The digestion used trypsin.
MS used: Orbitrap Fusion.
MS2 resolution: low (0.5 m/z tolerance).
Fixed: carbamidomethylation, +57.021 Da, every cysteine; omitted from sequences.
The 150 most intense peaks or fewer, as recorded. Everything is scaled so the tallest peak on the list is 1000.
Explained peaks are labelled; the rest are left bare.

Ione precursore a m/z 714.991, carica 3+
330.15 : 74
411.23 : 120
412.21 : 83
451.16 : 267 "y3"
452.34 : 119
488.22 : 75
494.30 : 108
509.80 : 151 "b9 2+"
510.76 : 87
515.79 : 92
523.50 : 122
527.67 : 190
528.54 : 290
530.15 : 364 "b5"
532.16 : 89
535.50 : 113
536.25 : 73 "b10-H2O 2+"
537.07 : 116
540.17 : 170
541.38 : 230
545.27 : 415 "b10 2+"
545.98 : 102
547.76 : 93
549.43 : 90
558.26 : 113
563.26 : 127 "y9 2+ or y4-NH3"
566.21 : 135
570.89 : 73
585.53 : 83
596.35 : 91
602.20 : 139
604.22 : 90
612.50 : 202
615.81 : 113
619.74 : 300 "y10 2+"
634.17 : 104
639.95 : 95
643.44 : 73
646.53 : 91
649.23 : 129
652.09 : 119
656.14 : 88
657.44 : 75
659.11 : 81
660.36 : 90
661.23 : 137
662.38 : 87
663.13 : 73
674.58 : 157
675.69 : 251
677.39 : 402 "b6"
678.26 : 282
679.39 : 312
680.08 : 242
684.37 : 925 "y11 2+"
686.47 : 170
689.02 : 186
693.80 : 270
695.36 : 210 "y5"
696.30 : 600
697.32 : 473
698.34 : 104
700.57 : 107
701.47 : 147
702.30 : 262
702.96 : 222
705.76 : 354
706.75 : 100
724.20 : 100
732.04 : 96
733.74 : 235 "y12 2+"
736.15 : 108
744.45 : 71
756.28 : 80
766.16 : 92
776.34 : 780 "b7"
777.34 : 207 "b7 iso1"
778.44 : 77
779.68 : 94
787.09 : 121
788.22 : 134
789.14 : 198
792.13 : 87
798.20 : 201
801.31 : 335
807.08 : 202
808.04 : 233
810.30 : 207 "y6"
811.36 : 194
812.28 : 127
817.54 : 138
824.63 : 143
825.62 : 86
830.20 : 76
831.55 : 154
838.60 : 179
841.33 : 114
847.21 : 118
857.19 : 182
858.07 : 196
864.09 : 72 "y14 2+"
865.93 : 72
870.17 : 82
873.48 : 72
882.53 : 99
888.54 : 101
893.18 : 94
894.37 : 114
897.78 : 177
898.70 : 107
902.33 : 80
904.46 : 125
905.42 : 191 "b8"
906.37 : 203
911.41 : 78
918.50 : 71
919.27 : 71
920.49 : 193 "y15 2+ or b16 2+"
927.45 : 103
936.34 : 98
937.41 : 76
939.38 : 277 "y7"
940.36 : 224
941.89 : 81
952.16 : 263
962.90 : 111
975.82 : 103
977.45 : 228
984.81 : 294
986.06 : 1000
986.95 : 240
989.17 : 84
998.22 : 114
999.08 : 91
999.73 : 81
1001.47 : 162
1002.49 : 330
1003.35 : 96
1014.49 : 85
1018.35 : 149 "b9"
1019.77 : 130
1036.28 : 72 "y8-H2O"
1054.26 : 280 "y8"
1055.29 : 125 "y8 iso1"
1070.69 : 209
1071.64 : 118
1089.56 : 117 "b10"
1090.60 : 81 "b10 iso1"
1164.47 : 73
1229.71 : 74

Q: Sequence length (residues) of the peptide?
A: It contains 18 residues.

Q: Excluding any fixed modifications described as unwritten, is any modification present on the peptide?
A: No, none to report.

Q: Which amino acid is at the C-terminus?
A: Arginine (R).

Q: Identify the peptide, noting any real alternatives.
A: MGDILFVELADEDDEFER
Confidence in the match: high, 99%

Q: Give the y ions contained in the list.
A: y3, y5, y6, y7, y8, y10, y11, y12 and y14.

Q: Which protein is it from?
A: Glycine cleavage system H protein (gcvH_1, A0A6N2YTD8), residues 36 to 53; number of other genes with the same peptide: 1.

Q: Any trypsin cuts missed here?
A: Missed sites: 0.